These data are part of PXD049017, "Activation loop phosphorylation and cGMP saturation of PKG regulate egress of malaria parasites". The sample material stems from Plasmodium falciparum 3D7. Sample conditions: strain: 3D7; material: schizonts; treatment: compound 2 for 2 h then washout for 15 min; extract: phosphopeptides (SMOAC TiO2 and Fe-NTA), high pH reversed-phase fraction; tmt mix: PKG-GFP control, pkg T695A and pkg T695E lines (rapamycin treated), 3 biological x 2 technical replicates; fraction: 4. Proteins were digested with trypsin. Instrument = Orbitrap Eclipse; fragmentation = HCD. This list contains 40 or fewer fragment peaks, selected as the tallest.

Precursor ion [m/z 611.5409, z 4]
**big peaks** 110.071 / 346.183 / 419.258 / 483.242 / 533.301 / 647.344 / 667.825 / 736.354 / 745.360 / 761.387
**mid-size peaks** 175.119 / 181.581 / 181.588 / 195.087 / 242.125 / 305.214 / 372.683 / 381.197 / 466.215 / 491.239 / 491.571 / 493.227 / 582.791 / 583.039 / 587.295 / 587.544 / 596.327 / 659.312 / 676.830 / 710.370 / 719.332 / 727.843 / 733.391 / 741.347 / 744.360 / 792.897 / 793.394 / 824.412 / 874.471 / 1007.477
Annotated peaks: Imm-H (110.071); y1 (175.119); int. HG (195.087); y4²⁺ (242.125); intact tag (305.214); y3 (346.183); b1 (419.258); y4-NH3 (466.215); y4 (483.242); b2 (533.301); b8-H2O²⁺ (582.791); y5 (596.327); b3 (647.344); y12-H3PO4²⁺ (667.825); y6 (710.370); a4 (733.391); y13-H3PO4²⁺ (736.354); b4-NH3 (744.360); b4 (761.387); y14-H3PO4²⁺ (792.897); y14-H3PO4²⁺ M+1 (793.394); y7 (824.412); b5 (874.471); y9-H3PO4 (1007.477)
First choice: [TMTpro]-NNNNIHGNRNS[Phospho]NNIHGNR (99%)
PTMs: a TMTpro tag on the N-terminus and phosphorylation on S11 | Chemical formula: C87[13C]7H153N38[15N]2O35P | Theoretical neutral mass: 2442.1335 Da | Precursor error: +0.4 ppm | Explained intensity: 75% | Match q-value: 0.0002 | From protein: non-specific serine/threonine protein kinase (PF3D7_0805700, C0H4R8)